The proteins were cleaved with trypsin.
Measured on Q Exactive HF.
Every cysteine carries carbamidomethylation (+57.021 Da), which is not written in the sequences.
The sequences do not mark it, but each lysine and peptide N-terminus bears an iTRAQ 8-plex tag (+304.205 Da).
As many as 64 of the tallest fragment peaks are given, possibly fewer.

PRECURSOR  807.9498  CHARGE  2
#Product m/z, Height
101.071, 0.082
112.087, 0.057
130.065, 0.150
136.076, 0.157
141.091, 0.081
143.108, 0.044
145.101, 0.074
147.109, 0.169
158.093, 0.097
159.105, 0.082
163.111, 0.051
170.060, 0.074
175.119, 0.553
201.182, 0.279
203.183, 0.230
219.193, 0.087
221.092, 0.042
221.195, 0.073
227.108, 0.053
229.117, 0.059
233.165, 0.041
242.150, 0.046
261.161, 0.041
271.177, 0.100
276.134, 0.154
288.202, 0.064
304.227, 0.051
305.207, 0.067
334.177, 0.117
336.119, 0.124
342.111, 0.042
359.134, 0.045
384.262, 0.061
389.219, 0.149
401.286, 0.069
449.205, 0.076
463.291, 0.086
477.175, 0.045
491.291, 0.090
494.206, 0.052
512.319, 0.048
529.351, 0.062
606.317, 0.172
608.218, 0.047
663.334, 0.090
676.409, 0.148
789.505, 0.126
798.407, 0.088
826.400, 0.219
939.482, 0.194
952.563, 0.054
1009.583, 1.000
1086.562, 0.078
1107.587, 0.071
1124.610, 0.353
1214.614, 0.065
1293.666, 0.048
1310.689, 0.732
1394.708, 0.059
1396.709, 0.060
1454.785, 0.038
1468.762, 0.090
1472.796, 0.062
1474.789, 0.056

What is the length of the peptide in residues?
10 residues long.

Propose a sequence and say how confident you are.
- WDGYLFQLLR: secure, 99%

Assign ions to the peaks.
y8+ (1009.583) | b8-NH3+ (1310.689) | y1+ (175.119) | y9+ (1124.610) | b4+ (826.400) | b5+ (939.482) | b2+ (606.317) | imm Y (136.076) | internal FQ (276.134) | internal LFQ (389.219) | y5+ (676.409) | y6+ (789.505) | internal DGY (336.119) | internal GYL (334.177) | y2-NH3+ (271.177) | y1-NH3+ (158.093) | b3+ (663.334) | b1+ (491.291) | a4+ (798.407) | a1+ (463.291) | imm Q (101.071) | b6+ (1086.562) | internal DGYL (449.205) | y9-NH3+ (1107.587) | y3+ (401.286) | b7+ (1214.614) | y2+ (288.202) | y4+ (529.351) | y3-NH3+ (384.262) | imm R-NH3 (112.087) | y7+ (952.563) | y4-NH3+ (512.319) | internal QL (242.150) | internal GY (221.092) | internal LF (261.161) | internal LF-CO (233.165)

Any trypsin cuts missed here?
None present.

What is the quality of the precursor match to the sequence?
The calculated m/z comes out at 807.9509, for an error of -1.4 ppm.

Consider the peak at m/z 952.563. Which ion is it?
Identity of m/z 952.563: y7+ - the last 7 residues (YLFQLLR), charge 1+.